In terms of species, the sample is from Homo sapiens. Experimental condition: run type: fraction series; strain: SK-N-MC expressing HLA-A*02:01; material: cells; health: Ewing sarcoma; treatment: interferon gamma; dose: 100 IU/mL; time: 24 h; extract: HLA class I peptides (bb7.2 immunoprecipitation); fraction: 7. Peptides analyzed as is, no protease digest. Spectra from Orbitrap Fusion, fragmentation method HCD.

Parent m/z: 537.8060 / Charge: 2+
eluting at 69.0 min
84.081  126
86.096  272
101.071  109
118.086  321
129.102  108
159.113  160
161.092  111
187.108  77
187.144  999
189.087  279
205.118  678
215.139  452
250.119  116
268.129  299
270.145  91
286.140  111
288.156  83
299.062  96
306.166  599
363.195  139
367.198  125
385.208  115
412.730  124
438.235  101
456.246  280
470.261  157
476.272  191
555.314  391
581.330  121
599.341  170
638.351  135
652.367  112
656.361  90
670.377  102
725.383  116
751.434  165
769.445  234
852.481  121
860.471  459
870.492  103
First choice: TLPSTVAVTSV - secure, 99%
Chemical formula: C47H83N11O17
Theoretical neutral mass: 1073.5968 Da
Error: +0.6 ppm
Matched intensity: 79%
From protein: Nuclear pore complex protein Nup214 (NUP214, P35658)
Organism: Homo sapiens
Residues whose order the peaks leave open: T1-L2, P3-V6
Peak annotations: a2 (187.144), y2 (205.118), y3 (306.166), y9 (860.471), b2 (215.139), PSTVAV internal (555.314), y1 (118.086), PST-H2O internal (268.129), PSTVA internal (456.246), ST internal (189.087), imm L/I (86.096), b8 (769.445), y5 (476.272), b6 (599.341), b8-H2O (751.434), b6-H2O (581.330), b9-H2O (852.481), PSTV internal (385.208), b7-H2O (652.367), PST internal (286.140), ST-CO internal (161.092), b9 (870.492), b7 (670.377), y3-H2O (288.156), y2-H2O (187.108)